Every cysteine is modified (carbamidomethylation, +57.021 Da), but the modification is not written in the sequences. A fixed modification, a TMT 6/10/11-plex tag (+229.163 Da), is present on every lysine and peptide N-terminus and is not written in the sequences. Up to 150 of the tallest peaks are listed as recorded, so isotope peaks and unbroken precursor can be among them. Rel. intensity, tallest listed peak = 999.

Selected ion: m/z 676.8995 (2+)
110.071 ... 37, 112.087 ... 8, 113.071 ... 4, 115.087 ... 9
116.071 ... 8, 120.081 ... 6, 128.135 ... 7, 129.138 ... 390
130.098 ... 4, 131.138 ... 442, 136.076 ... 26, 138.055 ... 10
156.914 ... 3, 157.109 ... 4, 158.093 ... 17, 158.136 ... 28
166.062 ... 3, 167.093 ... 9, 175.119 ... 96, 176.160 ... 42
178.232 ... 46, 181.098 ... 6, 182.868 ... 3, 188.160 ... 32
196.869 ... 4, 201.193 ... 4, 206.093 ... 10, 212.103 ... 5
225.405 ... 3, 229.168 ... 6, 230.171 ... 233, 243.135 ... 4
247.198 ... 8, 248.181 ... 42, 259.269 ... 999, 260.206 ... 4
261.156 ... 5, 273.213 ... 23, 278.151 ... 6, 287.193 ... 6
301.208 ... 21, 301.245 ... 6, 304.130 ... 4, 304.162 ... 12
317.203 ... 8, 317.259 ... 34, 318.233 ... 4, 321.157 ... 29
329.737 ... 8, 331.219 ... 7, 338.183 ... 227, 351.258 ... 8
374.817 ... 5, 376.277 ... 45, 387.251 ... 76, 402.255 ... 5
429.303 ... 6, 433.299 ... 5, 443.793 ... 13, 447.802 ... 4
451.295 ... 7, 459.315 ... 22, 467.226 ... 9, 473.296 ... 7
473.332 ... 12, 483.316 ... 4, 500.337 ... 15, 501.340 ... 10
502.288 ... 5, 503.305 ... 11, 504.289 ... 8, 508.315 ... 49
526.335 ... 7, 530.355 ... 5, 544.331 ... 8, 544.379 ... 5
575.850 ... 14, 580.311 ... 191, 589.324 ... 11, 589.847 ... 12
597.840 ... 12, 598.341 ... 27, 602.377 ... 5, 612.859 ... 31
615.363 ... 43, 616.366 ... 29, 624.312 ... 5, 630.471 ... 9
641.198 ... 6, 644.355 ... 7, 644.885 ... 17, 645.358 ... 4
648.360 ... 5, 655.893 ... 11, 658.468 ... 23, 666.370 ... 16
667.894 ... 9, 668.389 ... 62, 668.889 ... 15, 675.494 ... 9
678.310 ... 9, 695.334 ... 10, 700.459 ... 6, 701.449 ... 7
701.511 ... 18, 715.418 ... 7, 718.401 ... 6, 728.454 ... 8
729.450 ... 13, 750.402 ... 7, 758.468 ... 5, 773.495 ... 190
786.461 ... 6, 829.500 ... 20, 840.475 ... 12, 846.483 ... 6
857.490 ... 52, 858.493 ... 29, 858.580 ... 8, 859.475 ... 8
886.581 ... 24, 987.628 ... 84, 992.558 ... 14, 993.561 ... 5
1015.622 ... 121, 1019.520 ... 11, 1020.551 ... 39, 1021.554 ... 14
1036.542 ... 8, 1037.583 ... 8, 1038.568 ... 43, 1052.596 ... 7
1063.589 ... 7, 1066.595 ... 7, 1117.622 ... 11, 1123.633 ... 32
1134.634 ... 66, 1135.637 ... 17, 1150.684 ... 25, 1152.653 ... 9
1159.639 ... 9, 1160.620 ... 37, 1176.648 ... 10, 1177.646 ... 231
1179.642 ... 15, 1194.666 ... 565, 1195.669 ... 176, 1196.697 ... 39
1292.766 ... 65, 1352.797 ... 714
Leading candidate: AKDLEYR - firm
Mods: only the fixed ones; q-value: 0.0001; Protein: Uncharacterized acyl--CoA ligase YtcI (ytcI, C0SPB0); Location: 103-109; Organism: Bacillus subtilis
Annotation:
| m/z | ion |
|---|---|
| 1352.797 | precursor |
| 131.138 | reporter ion |
| 129.138 | reporter ion |
| 230.171 | whole tag |
| 338.183 | y2 |
| 580.311 | y4 |
| 773.495 | b3 |
| 1015.622 | b5 |
| 175.119 | y1 |
| 987.628 | a5 |
| 668.389 | precursor-NH3++ |
| 508.315 | b5++ |
| 321.157 | y2-NH3 |
| 136.076 | Imm-Y |
| 886.581 | b4 |
| 273.213 | a1 |
| 658.468 | b2 |
| 301.208 | b1 |
| 158.093 | y1-NH3 |
| 668.889 | precursor-NH3++ iso1 |
| 443.793 | b4++ |
| 589.847 | b6++ |
| 695.334 | y5 |
| 630.471 | a2 |
| 667.894 | precursor-H2O++ |
| 467.226 | y3 |
| 112.087 | Imm-R-NH3 |
| 858.580 | a4 |
| 1052.596 | y6 |
| 715.418 | KDLE internal |
| 128.135 | reporter ion |
| 157.109 | y1-H2O |

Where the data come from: This one is from Bacillus subtilis PY79. Recorded for this sample: strain: PY79; material: mature spores; extract: high pH reversed-phase peptide fraction; fraction: 3. Peptides were produced with trypsin as the protease. Acquisition was done on Orbitrap Fusion.